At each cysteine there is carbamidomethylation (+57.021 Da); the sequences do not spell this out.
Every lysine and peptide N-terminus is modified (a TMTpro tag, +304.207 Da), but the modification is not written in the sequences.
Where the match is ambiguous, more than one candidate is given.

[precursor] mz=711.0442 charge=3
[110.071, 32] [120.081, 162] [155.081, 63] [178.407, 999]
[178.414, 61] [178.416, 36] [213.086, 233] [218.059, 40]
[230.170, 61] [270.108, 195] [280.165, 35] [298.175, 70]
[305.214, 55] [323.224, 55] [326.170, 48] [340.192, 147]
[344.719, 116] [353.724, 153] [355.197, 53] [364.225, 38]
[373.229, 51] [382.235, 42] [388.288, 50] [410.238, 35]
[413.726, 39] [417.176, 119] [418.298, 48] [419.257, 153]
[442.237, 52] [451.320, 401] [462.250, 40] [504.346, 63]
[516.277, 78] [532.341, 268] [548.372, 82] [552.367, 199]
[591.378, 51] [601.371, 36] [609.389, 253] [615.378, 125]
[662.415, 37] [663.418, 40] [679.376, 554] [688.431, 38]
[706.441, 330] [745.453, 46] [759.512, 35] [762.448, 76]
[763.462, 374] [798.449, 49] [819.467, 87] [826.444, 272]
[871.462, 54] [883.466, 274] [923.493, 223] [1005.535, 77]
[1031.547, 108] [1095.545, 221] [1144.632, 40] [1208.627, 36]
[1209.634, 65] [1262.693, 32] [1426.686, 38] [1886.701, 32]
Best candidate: NIM(ox)FGPDICGPGTK
Estimated probability: 0.99
Other candidates: none in contention
PTMs: oxidation on M3
Bond coverage: 12 of 13
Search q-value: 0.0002
Species: Homo sapiens
Measured neutral mass: 2130.111 Da
Cleavage: one end was not made by the enzyme
Order not shown by the fragments: P6-D7
What each peak is: 679.376 = b3, 451.320 = y1, 763.462 = y5, 706.441 = y4, 883.466 = b5, 826.444 = b4, 532.341 = b2, 609.389 = y3, 213.086 = internal PD, 923.493 = y6, 1095.545 = b7, 552.367 = y2, 270.108 = internal GPD, 120.081 = imm(F), 353.724 = y4++, 419.257 = b1, 615.378 = b3-CH4SO, 417.176 = internal FGPD, 344.719 = y4-H2O++, 1031.547 = b7-CH4SO, 819.467 = b5-CH4SO, 762.448 = b4-CH4SO, 155.081 = internal GP, 504.346 = a2, 305.214 = intact tag, 591.378 = y3-H2O, 373.229 = y5-H2O++, 798.449 = a4, 326.170 = internal PDI, 745.453 = y5-H2O, 382.235 = y5++, 218.059 = internal CG, 462.250 = y6++, 1144.632 = b8-CH4SO, 688.431 = y4-H2O, 1208.627 = b8

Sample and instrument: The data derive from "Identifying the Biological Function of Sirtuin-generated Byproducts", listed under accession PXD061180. The sample is from Homo sapiens. Recorded for this sample: strain: HCT116; material: cell lysate; extract: soluble fraction after 48-58 °C heat gradient; multiplexed treatments: water control, O-acetyl-ADP-ribose, ADP-ribose, nicotinamide, NAD, AMP (1 mM each). The protease here was trypsin. Note that the data were acquired on Orbitrap Fusion Lumos with HCD fragmentation.